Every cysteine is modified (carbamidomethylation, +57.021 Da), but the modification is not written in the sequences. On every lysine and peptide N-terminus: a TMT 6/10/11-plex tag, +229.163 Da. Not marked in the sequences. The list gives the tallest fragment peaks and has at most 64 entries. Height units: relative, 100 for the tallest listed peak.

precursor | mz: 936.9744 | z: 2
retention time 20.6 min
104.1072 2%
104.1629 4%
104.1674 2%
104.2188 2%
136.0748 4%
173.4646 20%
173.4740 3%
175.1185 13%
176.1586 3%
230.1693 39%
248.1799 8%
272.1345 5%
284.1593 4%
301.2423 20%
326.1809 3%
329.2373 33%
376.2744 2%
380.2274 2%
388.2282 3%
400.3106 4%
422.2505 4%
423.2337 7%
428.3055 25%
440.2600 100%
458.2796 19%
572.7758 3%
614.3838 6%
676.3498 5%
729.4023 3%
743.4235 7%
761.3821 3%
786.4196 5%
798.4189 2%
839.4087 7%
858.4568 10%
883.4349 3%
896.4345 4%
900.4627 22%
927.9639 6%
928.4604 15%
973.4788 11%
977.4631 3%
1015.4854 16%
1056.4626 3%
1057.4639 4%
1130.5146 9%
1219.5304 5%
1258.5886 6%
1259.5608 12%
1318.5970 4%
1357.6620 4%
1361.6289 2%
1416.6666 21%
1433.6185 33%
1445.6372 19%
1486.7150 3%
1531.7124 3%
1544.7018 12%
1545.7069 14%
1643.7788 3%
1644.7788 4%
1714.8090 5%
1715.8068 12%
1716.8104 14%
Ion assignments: 230.1693 [tag ion] | 329.2373 [b1] | 428.3055 [b2] | 900.4627 [y8] | 301.2423 [a1] | 1445.6372 [y12] | 1015.4854 [y9] | 928.4604 [p-NH3++] | 1545.7069 [y13 isotope] | 175.1185 [y1] | 1544.7018 [y13] | 1259.5608 [y11] | 973.4788 [b6] | 858.4568 [b5] | 1130.5146 [y10] | 743.4235 [b4] | 614.3838 [b3] | 1258.5886 [b9] | 927.9639 [p-H2O++] | 786.4196 [y7] | 272.1345 [y2-NH3] | 400.3106 [a2] | 1357.6620 [b10] | 883.4349 [y8-NH3] | 388.2282 [y3] | 729.4023 [y6]
Best hit: VVWEDDNGNVQVNR
How sure: 99%
Other possibilities: -
PTMs: only the fixed ones | Intensity explained: 49% | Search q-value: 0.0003 | Protein: Glutamate dehydrogenase (CTHT_0027970, G0S7F6)

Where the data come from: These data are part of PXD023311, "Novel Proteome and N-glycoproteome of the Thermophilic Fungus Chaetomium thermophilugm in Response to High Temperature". Species of origin: Thermochaetoides thermophila. The sample: strain: CGMCC 3.17990; material: mycelium; medium: CCM medium; time: 3 days growth; temperature: 30, 50 and 55 °C mixed in one TMT set; fraction: 7. For digestion, trypsin was used. Mass spectrometer Q Exactive Plus, fragmentation HCD.